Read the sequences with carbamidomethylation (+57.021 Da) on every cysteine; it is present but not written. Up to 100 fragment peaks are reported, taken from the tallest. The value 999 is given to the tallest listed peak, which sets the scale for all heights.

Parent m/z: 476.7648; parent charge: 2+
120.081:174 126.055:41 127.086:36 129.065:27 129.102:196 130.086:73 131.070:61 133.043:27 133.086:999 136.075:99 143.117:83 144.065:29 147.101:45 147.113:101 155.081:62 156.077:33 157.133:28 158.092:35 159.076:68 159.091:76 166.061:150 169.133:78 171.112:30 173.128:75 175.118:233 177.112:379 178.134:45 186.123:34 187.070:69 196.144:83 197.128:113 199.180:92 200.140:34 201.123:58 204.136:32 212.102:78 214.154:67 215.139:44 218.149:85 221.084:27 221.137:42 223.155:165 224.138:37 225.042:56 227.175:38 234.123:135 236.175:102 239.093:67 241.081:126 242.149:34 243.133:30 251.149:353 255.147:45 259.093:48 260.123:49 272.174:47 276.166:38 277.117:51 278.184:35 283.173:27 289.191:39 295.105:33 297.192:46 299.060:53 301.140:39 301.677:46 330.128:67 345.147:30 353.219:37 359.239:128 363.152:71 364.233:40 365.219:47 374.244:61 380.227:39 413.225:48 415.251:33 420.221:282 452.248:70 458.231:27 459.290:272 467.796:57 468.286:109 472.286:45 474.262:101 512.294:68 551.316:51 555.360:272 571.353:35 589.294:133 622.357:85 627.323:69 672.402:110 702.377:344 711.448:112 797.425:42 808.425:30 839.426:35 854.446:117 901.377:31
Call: LHLDDALR
Conf.: confident, 99%
Mods: none
Elemental formula: C41H69N13O13
Theoretical neutral mass: 951.5138 Da
Error: +1.3 ppm
Backbone bonds with an ion: 6 of 7
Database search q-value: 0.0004
Neutral mass: 951.515 Da
Cleavage: one end was not made by the enzyme
Matched peaks: 158.092 -> y1-NH3; 175.118 -> y1; 223.155 -> a2; 251.149 -> b2; 359.239 -> y3; 364.233 -> b3; 420.221 -> y7^2+; 474.262 -> y4; 589.294 -> y5; 702.377 -> y6; 839.426 -> y7

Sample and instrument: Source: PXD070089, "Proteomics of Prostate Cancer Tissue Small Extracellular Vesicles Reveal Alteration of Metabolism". The material is from Mus musculus. Recorded for this sample: material: prostate tissue small extracellular vesicles; extract: ultracentrifugation with iodixanol density cushion. Digestion was done with trypsin. Setup: Q Exactive HF, HCD.